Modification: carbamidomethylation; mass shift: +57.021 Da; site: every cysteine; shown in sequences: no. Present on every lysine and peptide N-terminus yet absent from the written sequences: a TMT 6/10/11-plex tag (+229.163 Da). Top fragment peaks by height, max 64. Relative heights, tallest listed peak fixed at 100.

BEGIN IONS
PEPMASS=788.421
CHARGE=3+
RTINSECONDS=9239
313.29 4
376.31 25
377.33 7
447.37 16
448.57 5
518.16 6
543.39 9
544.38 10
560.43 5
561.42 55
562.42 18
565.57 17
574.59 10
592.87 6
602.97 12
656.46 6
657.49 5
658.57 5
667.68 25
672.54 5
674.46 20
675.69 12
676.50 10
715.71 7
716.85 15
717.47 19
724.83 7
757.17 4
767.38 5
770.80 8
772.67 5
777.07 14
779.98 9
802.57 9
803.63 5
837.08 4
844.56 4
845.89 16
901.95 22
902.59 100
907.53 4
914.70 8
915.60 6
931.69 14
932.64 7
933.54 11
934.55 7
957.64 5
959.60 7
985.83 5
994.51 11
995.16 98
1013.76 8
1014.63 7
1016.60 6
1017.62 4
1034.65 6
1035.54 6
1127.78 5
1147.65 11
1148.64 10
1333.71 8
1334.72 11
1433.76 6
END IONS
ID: EELNSMTLGEVEQLNAK (near certain, 99%)
Mods: only the fixed ones | Formula: C95[13C]8H173N23[15N]2O35S | Calculated mass: 2362.2456 Da | Cleavages seen: 11 of 16 | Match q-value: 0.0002 | Protein: Protein EURL homolog (EURL, Q9NYK6) | Position in protein: 220-236 | Observed mass: 2362.241 Da | Residues whose order the peaks leave open: E1-M6
Peak assignments: y1 (376.31), y1 isotope (377.33), y2 (447.37), y3-H2O (543.39), y3-NH3 (544.38), y3 (561.42), y3 isotope (562.42), b8-H2O++ (565.57), b8++ (574.59), b9++ (602.97), b10++ (667.68), y4 (674.46), b11++ (716.85), y5 (802.57), y5 isotope (803.63), b13++ (845.89), b14++ (901.95), y6 (931.69), y6 isotope (932.64), b6 (933.54), b6 isotope (934.55), b16++ (994.51), b7-H2O (1016.60), b7 (1034.65), b8 (1147.65), b10 (1333.71)

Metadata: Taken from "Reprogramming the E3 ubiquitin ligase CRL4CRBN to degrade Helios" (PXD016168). The sample was taken from Homo sapiens. Urea lysis, reduction/alkylation, methanol/chloroform precipitation, LysC/trypsin digestion, TMT 11-plex labelling, high-pH reversed-phase fractionation into 24 pooled fractions; nanoLC 190 min gradient on Orbitrap Fusion Lumos. Digestion of the proteins employed trypsin. Fragment spectra were generated by CID and measured on Orbitrap Fusion Lumos. Low-resolution MS/MS; allow 0.5 m/z on fragment masses.